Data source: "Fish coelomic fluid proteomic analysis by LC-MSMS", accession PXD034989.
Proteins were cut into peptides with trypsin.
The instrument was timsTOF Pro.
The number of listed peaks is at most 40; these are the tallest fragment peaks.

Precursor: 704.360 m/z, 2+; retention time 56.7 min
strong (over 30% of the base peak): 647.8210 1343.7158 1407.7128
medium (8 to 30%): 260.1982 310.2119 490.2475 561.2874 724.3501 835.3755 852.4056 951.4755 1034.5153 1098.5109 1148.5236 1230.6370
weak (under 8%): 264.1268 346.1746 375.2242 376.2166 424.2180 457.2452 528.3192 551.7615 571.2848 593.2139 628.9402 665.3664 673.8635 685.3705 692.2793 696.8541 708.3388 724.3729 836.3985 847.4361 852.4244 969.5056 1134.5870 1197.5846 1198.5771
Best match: LPVM[+15.9949]VQYADDLK
Confidence in the match: firm
Modifications: oxidation on M4; Share of listed intensity explained: 75%; Bond coverage: 10 of 11; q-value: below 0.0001; Neutral mass: 1406.705 Da; Order not shown by the fragments: L11-K12
Labelled peaks: parent 1407.7128; y11(2+) 647.8210; y8 951.4755; y9 1098.5109; y11-CH4SO 1230.6370; y9-CH4SO 1034.5153; y7 852.4056; y7-NH3 835.3755; b10 1148.5236; y2 260.1982; y6 724.3501; b3 310.2119; y4 490.2475; y5 561.2874; b4 457.2452; b7 847.4361; y3 375.2242; y10 1197.5846; b9-CH4SO 969.5056